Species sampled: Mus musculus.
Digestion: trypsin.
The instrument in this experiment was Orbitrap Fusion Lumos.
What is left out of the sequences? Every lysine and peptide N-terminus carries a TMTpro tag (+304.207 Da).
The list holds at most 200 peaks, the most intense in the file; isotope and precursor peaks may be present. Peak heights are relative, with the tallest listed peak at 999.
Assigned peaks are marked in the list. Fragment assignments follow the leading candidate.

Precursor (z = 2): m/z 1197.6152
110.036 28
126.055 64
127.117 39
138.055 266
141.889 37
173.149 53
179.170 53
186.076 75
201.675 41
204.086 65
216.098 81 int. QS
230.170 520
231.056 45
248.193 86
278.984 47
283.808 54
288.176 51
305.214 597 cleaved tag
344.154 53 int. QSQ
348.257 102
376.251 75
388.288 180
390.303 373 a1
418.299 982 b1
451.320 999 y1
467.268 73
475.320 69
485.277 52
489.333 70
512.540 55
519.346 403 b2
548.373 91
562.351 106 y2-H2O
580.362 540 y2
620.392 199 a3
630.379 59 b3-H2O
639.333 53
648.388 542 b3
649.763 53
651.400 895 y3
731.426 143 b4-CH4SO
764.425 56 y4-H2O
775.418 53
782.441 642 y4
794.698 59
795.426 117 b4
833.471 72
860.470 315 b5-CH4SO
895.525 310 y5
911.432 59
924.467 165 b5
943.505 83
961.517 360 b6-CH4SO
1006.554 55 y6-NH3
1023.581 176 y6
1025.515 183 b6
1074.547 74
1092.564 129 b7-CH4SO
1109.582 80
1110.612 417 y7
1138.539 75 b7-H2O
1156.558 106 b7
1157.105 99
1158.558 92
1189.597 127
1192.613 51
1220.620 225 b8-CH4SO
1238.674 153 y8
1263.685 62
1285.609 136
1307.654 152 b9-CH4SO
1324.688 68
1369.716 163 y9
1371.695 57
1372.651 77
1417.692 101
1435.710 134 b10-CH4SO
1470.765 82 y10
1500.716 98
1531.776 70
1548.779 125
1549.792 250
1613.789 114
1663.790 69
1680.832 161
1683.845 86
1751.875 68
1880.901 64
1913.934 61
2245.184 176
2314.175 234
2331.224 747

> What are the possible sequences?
{"LTEM(+15.99)ETMQSQLMAEK": "99%"}

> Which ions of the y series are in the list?
y1, y2, y3, y4, y5, y6, y7, y8, y9 and y10.

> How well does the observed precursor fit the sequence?
The deviation from the calculated m/z of 1197.6142 is +0.9 ppm.